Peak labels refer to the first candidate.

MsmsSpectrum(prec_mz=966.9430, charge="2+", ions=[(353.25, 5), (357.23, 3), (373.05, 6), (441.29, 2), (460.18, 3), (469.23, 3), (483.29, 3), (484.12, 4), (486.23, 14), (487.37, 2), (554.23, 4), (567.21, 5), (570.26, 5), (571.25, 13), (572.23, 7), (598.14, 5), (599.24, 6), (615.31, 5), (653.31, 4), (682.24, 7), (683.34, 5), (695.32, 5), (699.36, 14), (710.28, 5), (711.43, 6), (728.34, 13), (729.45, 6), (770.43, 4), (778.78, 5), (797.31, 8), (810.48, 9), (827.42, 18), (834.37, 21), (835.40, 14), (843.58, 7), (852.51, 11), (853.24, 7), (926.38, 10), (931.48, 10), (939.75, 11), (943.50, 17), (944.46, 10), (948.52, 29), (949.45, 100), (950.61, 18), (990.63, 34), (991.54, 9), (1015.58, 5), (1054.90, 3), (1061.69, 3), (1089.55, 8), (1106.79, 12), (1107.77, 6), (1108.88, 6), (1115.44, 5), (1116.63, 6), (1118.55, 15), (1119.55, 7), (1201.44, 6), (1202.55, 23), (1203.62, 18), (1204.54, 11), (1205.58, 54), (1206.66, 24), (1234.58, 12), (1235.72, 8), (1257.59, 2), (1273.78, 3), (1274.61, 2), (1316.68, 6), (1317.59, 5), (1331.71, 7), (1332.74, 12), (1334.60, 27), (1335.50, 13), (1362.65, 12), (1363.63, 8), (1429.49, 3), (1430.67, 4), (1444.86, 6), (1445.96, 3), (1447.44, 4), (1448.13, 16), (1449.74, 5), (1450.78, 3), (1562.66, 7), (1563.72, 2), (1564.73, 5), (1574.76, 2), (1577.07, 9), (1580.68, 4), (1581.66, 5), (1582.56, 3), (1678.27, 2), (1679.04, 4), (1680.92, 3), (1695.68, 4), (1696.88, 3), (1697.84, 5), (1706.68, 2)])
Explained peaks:
y(3) 353.25
b(3) 357.23
b(4)-NH3 469.23
y(4) 484.12
b(4) 486.23
b(4) isotope 487.37
y(5)-NH3 554.23
y(5) 571.25
b(5) 599.24
y(6)-NH3 682.24
y(6) 699.36
b(6)-H2O 710.28
b(6)-NH3 711.43
b(6) 728.34
b(6) isotope 729.45
b(7)-H2O 797.31
y(7)-NH3 810.48
y(7) 827.42
b(8)-NH3 926.38
b(8) 943.50
b(8) isotope 944.46
y(8) 990.63
y(8) isotope 991.54
b(9)-NH3 1089.55
y(9) 1118.55
y(9) isotope 1119.55
y(10) 1205.58
y(10) isotope 1206.66
b(10) 1234.58
b(10) isotope 1235.72
y(11)-H2O 1316.68
y(11) 1334.60
y(11) isotope 1335.50
b(11) 1362.65
b(11) isotope 1363.63
y(12)-NH3 1430.67
b(12) 1449.74
b(12) isotope 1450.78
b(13)-H2O 1562.66
b(13) 1580.68
b(14) 1695.68
b(14) isotope 1696.88
Proposed sequence: INEELESQYQQSMDSK[Label:2H(4)]
Certainty: 99%
Mods: a SILAC label on K16 | Calculated mass: 1931.8720 Da | Precursor error: -0.3 ppm | Matched intensity: 47% | Bonds covered: 12 of 15 | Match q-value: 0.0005 | Organism: Homo sapiens | Residues the ladder does not order: I1-E3, S15-K16

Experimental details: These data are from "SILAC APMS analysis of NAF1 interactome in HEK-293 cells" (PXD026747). Species of origin: Homo sapiens. The sample: strain: Flp-In T-REx 293; material: cells; time: 3 h induction. Digestion: trypsin. The instrument in this experiment was LTQ Orbitrap Elite. Fragment masses are of low resolution, good to about 0.5 m/z.